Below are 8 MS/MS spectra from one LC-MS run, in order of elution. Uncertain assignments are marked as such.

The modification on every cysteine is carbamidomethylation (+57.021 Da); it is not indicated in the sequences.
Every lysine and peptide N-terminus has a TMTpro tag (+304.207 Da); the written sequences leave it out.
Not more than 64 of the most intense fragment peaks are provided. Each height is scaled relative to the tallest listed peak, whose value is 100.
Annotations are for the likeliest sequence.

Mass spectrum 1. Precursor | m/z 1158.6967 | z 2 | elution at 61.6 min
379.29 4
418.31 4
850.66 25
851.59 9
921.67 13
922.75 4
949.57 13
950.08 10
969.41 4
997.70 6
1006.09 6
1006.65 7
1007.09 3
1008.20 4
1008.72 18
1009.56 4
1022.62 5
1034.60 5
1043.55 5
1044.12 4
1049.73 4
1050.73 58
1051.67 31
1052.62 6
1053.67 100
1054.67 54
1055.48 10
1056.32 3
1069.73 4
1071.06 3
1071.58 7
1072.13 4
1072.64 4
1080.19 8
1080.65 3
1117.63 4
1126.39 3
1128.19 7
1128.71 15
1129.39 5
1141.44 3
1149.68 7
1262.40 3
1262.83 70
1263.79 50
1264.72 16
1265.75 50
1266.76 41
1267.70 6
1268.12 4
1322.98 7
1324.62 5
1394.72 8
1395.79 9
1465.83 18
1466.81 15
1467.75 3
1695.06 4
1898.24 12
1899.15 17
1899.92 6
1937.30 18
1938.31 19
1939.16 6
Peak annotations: y3 at 379.29, y6 at 1053.67, y8 at 1265.75, y9 at 1394.72, y10 at 1465.83, y11 at 1898.24, y11^2+ at 949.57, b1 at 418.31, b2 at 850.66, b3 at 921.67, b4 at 1050.73, b6 at 1262.83, b7 at 1695.06, b9 at 1937.30, b10^2+ at 997.70, a4 at 1022.62, b2 iso1 at 851.59, b3 iso1 at 922.75, b4 iso1 at 1051.67, y6 iso1 at 1054.67, b6 iso1 at 1263.79, y8 iso1 at 1266.76, y10 iso1 at 1466.81, y11 iso1 at 1899.15, b9 iso1 at 1938.31
Candidate sequences:
* IKAEPDKIEGFR as its M+1 isotope - almost certain, 99%
PTMs: only the fixed ones
Calculated monoisotopic mass: 2314.3831 Da
Explained intensity: 73%
Backbone bonds with an ion: 8 of 11
Order taken from the database: P5-D6, I8-E9, F11-R12

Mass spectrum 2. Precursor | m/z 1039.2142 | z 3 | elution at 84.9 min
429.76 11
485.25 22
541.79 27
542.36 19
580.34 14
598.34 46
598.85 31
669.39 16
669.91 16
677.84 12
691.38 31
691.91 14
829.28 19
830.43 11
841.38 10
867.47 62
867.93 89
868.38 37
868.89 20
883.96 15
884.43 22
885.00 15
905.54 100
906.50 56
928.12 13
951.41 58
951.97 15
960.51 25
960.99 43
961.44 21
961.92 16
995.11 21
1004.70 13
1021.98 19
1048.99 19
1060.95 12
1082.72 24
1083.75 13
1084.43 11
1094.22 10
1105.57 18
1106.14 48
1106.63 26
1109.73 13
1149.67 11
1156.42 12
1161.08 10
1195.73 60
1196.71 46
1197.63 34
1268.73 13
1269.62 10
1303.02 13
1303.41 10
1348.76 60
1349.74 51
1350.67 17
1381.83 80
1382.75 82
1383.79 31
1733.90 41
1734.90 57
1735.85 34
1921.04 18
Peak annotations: y2 at 580.34, y5 at 905.54, y6 at 1004.70, y9 at 1348.76, y12 at 1733.90, y12^2+ at 867.93, y13^2+ at 960.51, b6^2+ at 485.25, b7 at 1082.72, b7^2+ at 541.79, b8 at 1195.73, b8^2+ at 598.34, b9 at 1381.83, b9^2+ at 691.38, b12^2+ at 883.96, b16^2+ at 1105.57, b5 or y18-H2O^3+ at 841.38, y5 iso1 at 906.50, b7 iso1 at 1083.75, b8 iso1 at 1196.71, y9 iso1 at 1349.74, b9 iso1 at 1382.75
Candidate sequences:
* TGLQHQIIWPCQPSCVPLDEK as its M+1 isotope - more likely than not, 65%
* TGLQHQIIWPCQ(+0.98)PSCVPLDEK - less likely, 20%
Either deamidation, or the instrument picked a heavier isotope.

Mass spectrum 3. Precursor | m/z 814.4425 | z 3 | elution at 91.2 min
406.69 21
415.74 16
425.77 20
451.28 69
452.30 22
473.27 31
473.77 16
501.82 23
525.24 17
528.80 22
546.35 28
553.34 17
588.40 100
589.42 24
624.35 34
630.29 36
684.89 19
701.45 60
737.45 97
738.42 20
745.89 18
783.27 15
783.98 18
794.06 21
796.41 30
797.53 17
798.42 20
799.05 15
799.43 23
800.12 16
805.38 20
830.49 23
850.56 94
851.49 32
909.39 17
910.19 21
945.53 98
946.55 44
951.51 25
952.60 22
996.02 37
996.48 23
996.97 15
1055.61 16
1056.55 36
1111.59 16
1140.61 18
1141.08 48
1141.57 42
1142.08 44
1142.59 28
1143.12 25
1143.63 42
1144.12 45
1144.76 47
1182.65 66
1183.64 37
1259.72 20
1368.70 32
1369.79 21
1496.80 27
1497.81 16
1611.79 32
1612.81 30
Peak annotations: y1 at 451.28, y2 at 588.40, y3 at 701.45, y4 at 830.49, y4^2+ at 415.74, y5 at 945.53, y5^2+ at 473.27, y7 at 1259.72, y7^2+ at 630.29, y9^2+ at 745.89, y10^2+ at 796.41, y12^2+ at 909.39, b2 at 525.24, b3 at 624.35, b4 at 737.45, b5 at 850.56, b5^2+ at 425.77, b6 at 951.51, b7 at 1111.59, b8 at 1182.65, b9 at 1368.70, b9^2+ at 684.89, b10 at 1496.80, b11 at 1611.79, b14^2+ at 996.02, y6-H2O at 1055.61, y6-NH3 at 1056.55, y1 iso1 at 452.30, y2 iso1 at 589.42, b4 iso1 at 738.42, b5 iso1 at 851.49, y5 iso1 at 946.55, b8 iso1 at 1183.64, b9 iso1 at 1369.79, b10 iso1 at 1497.81, b11 iso1 at 1612.81
Candidate sequences:
* GYVLITCAWQN(+0.98)EIHK - almost certain, 98%
PTMs: deamidation on N11
Calculated monoisotopic mass: 2440.3070 Da
Explained intensity: 65%
Backbone bonds with an ion: 13 of 14
Order taken from the database: G1-Y2

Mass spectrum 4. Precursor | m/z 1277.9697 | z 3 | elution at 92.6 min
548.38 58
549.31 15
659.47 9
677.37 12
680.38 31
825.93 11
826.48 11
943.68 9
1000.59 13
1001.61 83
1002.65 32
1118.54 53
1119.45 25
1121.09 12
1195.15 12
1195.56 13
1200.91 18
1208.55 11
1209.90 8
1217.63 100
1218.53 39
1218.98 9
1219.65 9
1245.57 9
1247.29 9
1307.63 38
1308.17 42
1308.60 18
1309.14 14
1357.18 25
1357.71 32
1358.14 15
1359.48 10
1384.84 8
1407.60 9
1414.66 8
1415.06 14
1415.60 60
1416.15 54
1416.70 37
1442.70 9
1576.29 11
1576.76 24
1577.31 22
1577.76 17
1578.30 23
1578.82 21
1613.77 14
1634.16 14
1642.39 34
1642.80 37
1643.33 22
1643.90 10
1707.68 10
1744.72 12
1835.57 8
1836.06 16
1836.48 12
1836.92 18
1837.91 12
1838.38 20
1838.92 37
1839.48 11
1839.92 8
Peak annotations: y2 at 548.38, y3 at 677.37, y6 at 1001.61, y9^2+ at 825.93, y12^2+ at 1000.59, y16^2+ at 1195.56, y18^2+ at 1307.63, y19^2+ at 1357.18, y20^2+ at 1415.06, y20^3+ at 943.68, y22^2+ at 1576.76, y24^2+ at 1707.68, b3 at 680.38, b6 at 1118.54, b7 at 1217.63, b9 at 1442.70, b12 at 1744.72, b19^2+ at 1415.60, b23^2+ at 1642.39, y3-H2O at 659.47, y2 iso1 at 549.31, y6 iso1 at 1002.65, b6 iso1 at 1119.45, b7 iso1 at 1218.53
Candidate sequences:
* LFDYCDVPQCAASSFDCGKPQVEPK as its M+1 isotope - highly likely, 85%
PTMs: only the fixed ones
Calculated monoisotopic mass: 3829.8935 Da
Explained intensity: 51%
Backbone bonds with an ion: 12 of 24
Order taken from the database: F2-D3, Y4-C5, P8-Q9, C10-A12, S14-D16, C17-K19, P20-V22, P24-K25

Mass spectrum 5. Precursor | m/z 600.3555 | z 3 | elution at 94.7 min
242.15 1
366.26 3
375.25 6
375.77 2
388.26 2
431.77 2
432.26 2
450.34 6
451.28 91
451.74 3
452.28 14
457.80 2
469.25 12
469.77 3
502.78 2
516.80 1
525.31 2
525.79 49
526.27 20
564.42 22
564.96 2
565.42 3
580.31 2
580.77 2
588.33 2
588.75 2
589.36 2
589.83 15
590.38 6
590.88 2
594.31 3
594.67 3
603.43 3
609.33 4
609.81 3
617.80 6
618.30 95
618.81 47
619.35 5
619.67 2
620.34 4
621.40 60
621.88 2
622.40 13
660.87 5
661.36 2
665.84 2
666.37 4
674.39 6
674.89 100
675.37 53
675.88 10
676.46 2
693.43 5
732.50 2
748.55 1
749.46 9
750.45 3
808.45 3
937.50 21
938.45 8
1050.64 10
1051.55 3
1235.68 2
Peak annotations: y1 at 451.28, y2 at 564.42, y3 at 621.40, y4 at 749.46, y4^2+ at 375.25, y9^2+ at 674.39, b2 at 580.31, b3 at 693.43, b4 at 808.45, b5 at 937.50, b5^2+ at 469.25, b6 at 1050.64, b6^2+ at 525.79, b7^2+ at 589.83, b8 at 1235.68, b8^2+ at 618.30, y3-H2O at 603.43, b7-H2O^2+ at 580.77, b8-H2O^2+ at 609.33, b9^2+ or b3-H2O at 675.37, y4 iso1 at 750.45, b5 iso1 at 938.45, b6 iso1 at 1051.55
Candidate sequences:
* FQLN(+0.98)ELQGLK - almost certain, 98%
PTMs: deamidation on N4
Calculated monoisotopic mass: 1798.0486 Da
Explained intensity: 62%
Backbone bonds with an ion: 9 of 9
Order taken from the database: none

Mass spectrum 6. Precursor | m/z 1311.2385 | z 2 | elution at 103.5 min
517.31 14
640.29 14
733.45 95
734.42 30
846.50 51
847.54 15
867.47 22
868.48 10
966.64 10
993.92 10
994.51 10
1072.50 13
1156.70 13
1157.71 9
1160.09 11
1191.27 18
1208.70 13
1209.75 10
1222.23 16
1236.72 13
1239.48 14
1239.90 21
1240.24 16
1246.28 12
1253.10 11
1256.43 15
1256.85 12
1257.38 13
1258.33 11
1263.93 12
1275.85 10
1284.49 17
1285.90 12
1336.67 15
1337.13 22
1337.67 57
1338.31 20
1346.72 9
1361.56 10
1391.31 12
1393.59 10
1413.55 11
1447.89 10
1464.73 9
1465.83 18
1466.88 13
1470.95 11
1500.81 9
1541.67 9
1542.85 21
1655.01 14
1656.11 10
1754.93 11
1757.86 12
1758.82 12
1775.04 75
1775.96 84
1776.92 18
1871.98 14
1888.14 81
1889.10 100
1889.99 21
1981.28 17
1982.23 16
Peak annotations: y5 at 640.29, y7 at 867.47, y8 at 966.64, y10 at 1208.70, y11 at 1336.67, y12 at 1465.83, y15 at 1775.96, b2 at 517.31, b4 at 733.45, b5 at 846.50, b8 at 1156.70, b11 at 1542.85, b13 at 1754.93, y16-NH3 at 1871.98, b4 iso1 at 734.42, b5 iso1 at 847.54, y7 iso1 at 868.48, b8 iso1 at 1157.71, y10 iso1 at 1209.75, y12 iso1 at 1466.88, y15 iso1 at 1776.92
Candidate sequences:
* LVTDLPNVQ(+0.98)QEIVNIHNTLR - about even, 40%
* LVTDLPNVQQEIVNIHNTLR as its M+1 isotope - less likely, 25%
* LVTDLPNVQQ(+0.98)EIVNIHNTLR - less likely, 15%
* LVTDLPN(+0.98)VQQEIVNIHNTLR - less likely, 10%
Either deamidation, or the instrument picked a heavier isotope.

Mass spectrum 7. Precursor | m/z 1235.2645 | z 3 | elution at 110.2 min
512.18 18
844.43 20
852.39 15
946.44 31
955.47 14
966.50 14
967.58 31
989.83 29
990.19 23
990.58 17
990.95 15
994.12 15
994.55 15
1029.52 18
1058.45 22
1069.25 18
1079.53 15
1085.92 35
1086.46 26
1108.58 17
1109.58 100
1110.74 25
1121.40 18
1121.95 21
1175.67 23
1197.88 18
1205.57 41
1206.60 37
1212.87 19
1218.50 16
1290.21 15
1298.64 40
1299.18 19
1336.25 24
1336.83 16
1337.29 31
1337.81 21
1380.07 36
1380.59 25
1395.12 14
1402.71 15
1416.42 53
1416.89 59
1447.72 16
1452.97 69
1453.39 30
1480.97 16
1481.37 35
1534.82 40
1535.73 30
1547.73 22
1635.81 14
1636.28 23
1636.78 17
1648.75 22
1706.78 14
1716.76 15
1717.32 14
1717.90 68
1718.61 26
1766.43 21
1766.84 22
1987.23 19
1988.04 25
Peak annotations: y6 at 852.39, y7 at 966.50, y8 at 1079.53, y12 at 1547.73, y17^2+ at 1085.92, y22^2+ at 1380.07, b5 at 946.44, b6 at 1109.58, b10 at 1534.82, b11 at 1648.75, b6 iso1 at 1110.74, b10 iso1 at 1535.73
Candidate sequences:
* YTTFEYPNTINFSCNTGFYLNGAN(+0.98)SAK - about even, 55%
* YTTFEYPNTINFSCNTGFYLN(+0.98)GANSAK - less likely, 25%
The doubt is over which residue is modified.

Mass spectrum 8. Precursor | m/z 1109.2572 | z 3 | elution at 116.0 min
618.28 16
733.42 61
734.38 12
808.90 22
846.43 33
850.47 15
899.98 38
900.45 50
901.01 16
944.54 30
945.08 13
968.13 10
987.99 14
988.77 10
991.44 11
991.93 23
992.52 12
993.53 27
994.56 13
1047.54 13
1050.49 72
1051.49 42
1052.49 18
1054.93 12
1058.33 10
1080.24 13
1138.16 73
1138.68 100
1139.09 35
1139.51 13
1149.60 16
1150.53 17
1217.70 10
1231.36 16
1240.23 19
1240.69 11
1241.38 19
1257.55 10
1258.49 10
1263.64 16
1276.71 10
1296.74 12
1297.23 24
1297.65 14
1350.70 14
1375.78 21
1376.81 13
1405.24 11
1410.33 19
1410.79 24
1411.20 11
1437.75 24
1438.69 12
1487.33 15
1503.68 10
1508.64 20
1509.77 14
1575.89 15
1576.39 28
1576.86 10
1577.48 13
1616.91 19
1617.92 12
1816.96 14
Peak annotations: y5 at 618.28, y6 at 733.42, y7 at 846.43, y8 at 993.53, y9 at 1050.49, y10 at 1149.60, y11 at 1263.64, y12 at 1350.70, y13 at 1437.75, y14 at 1508.64, b7 at 991.44, b10 at 1276.71, b11 at 1375.78, b13 at 1616.91, b15 at 1816.96, b16^2+ at 944.54, b17^2+ at 987.99, b20^2+ at 1138.16, b22^2+ at 1240.23, b23^2+ at 1296.74, b25^2+ at 1405.24, b28^2+ at 1575.89, b14-H2O^2+ at 850.47, b15-H2O^2+ at 899.98, b22-H2O^2+ at 1231.36, y6 iso1 at 734.38, y8 iso1 at 994.56, y9 iso1 at 1051.49, b11 iso1 at 1376.81, y13 iso1 at 1438.69, y14 iso1 at 1509.77, b13 iso1 at 1617.92
Candidate sequences:
* LQGTTSVLGDVQLTVASSNVGFIDTDQVR as its M+1 isotope - highly likely, 90%
PTMs: only the fixed ones
Calculated monoisotopic mass: 3323.7534 Da
Explained intensity: 54%
Backbone bonds with an ion: 16 of 28
Order taken from the database: L1-V7, L8-D10, Q12-L13, T14-V15, D26-V28

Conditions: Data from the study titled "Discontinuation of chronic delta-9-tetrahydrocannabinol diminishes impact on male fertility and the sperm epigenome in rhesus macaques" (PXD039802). The sample material stems from Macaca mulatta. Seminal fluid proteins digested on S-Trap micro with trypsin, labelled with TMTpro 18-plex in two plexes with pooled references; 2D reversed-phase fractionation (20 fractions), 140-min LC, Orbitrap Fusion SPS-MS3. The sample: run type: fraction series; material: seminal fluid; mixed conditions: pre-THC, moderate THC, heavy THC and post-discontinuation samples plus pooled reference. Enzyme used for proteolysis: trypsin. Source instrument: Orbitrap Fusion. Fragment masses are of low resolution, good to about 0.5 m/z.